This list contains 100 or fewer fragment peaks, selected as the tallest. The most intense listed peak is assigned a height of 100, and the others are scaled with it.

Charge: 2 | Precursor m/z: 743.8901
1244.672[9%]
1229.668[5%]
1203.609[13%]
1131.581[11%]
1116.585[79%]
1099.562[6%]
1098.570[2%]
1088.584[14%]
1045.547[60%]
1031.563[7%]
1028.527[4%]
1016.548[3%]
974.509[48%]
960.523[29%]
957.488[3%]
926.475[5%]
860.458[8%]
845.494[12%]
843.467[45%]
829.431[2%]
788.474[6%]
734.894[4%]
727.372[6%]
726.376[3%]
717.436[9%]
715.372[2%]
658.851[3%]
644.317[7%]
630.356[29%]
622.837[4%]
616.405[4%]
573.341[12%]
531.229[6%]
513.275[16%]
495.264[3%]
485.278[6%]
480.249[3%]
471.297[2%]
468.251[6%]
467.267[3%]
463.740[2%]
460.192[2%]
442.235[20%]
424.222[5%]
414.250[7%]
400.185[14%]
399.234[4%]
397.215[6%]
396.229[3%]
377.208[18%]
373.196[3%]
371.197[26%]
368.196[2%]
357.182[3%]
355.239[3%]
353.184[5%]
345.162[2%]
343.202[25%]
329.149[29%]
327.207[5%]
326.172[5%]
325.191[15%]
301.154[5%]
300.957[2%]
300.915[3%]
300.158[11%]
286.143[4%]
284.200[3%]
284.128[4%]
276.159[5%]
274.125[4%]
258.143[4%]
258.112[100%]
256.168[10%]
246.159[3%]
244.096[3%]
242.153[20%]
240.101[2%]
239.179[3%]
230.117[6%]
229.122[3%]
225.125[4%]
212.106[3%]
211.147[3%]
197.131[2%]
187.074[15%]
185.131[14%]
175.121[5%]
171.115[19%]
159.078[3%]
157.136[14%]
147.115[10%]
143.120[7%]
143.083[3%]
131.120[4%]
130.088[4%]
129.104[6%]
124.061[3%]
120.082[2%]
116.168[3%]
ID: ADAIAAMVNGPVTEK (confidence 0.99)
Molecular formula: C63H107N17O22S
Matched intensity: 62%
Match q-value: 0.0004
Observed mass: 1485.766 Da
Identified fragments: 129.104 is y1-H2O, 130.088 is y1-NH3, 143.083 is internal AA, 147.115 is y1, 157.136 is internal AI-CO, 159.078 is a2, 185.131 is internal AI, 187.074 is b2, 197.131 is internal PV, 230.117 is a3, 240.101 is b3-H2O, 256.168 is internal AIA, 258.112 is b3, 274.125 is internal AAM, 276.159 is y2, 300.158 is internal DAI, 327.207 is internal AIAA, 343.202 is a4, 345.162 is internal MVN, 353.184 is b4-H2O, 368.196 is internal VNGP, 371.197 is b4, 373.196 is internal AAMV, 377.208 is y3, 424.222 is b5-H2O, 442.235 is b5, 485.278 is a6, 495.264 is b6-H2O, 513.275 is b6, 630.356 is y6, 644.317 is b7, 727.372 is y7-NH3, 843.467 is y8, 957.488 is y9-NH3, 974.509 is y9, 1028.527 is y10-NH3, 1045.547 is y10, 1098.570 is y11-H2O, 1099.562 is y11-NH3, 1116.585 is y11, 1229.668 is y12

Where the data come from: Recorded for this sample: material: bacterial cells; medium: meat simulation medium; time: exponential growth phase. Protein cleavage by trypsin. Note that the data were acquired on Q Exactive HF-X with HCD fragmentation.